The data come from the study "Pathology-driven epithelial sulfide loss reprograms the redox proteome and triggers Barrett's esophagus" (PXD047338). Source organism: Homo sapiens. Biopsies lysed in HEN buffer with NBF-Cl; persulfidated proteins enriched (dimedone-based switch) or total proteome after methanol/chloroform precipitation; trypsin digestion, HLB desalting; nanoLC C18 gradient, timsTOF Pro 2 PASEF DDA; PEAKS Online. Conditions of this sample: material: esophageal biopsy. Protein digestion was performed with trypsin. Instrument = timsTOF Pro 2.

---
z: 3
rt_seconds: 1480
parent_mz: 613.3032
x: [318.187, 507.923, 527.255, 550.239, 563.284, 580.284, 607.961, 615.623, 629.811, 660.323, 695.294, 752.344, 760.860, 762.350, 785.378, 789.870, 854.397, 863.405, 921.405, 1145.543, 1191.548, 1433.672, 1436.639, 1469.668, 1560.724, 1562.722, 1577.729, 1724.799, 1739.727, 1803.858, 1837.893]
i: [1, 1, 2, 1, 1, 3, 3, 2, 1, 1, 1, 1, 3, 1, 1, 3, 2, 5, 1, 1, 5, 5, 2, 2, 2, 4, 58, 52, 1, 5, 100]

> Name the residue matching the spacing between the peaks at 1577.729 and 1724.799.
The step is 147.070; phenylalanine (F) has residue mass 147.068 and matches it.

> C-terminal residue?
R, that is, arginine.

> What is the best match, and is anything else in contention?
IFGSNKNRPEDYQGGR
ID confidence: 0.99

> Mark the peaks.
y5: 580.284
y8: 921.405
y10: 1191.548
y11++: 660.323
y12: 1433.672
y13++: 760.860
y14: 1577.729
y15: 1724.799
b11++: 629.811
y13-NH3++: 752.344
y14-NH3: 1560.724
y15-NH3++: 854.397
b10-H2O++: 563.284
p: 1837.893

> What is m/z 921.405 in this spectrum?
mz=921.405; ion=y8; description=the last 8 residues (PEDYQGGR), charge 1+

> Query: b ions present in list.
b11.

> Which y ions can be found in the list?
y5, y8, y10, y11, y12, y13, y14 and y15.